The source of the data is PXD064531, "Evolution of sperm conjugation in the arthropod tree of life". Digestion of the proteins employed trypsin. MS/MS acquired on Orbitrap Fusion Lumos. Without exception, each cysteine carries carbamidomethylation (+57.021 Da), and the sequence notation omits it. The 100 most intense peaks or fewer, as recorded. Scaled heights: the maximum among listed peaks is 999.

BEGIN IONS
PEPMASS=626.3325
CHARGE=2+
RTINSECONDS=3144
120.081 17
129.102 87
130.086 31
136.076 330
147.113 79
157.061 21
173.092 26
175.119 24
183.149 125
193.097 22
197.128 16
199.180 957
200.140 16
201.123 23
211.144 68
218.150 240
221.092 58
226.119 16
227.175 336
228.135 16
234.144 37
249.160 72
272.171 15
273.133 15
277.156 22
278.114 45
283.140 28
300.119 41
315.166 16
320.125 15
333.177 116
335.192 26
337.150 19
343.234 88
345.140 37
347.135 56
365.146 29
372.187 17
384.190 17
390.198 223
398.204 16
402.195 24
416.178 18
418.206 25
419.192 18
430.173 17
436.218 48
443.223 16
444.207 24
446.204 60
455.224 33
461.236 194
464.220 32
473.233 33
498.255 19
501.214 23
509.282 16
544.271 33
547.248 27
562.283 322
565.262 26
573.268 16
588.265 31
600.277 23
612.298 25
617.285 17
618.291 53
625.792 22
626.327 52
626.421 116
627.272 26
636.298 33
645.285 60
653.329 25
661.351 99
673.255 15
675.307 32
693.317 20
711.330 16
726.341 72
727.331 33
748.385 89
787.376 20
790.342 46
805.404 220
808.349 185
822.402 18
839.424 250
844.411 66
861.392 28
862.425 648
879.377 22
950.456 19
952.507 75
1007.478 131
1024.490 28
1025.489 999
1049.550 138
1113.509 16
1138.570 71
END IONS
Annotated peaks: 129.102 (y1-H2O); 130.086 (y1-NH3); 136.076 (immonium Y); 147.113 (y1); 173.092 (int(TA)); 193.097 (int(YG-CO)); 199.180 (a2); 200.140 (y2-H2O); 201.123 (y2-NH3); 218.150 (y2); 221.092 (int(YG)); 227.175 (b2); 249.160 (int(IY-CO)); 273.133 (y6-NH3^2); 277.156 (int(IY)); 278.114 (int(YGG)); 315.166 (y3-H2O); 333.177 (y3); 345.140 (int(TAGN(deam))); 365.146 (int(YGGS)); 372.187 (y4-H2O); 390.198 (y4); 444.207 (y5-NH3); 461.236 (y5); 544.271 (y6-H2O); 562.283 (y6); 626.327 (precursor^2); 661.351 (y7); 748.385 (y8); 805.404 (y9); 844.411 (y10-H2O); 862.425 (y10); 1007.478 (y11-H2O); 1025.489 (y11); 1138.570 (y12)
First choice: IIYGGSVTAGN(deam)AK (0.99)
Mods: deamidation on N11 | Chemical formula: C55H90N14O19 | Calculated mass: 1250.6507 Da | Explained intensity: 69% | Backbone bonds with an ion: 12 of 12 | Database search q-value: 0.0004 | Neutral mass: 1250.650 Da | Residues whose order the peaks leave open: none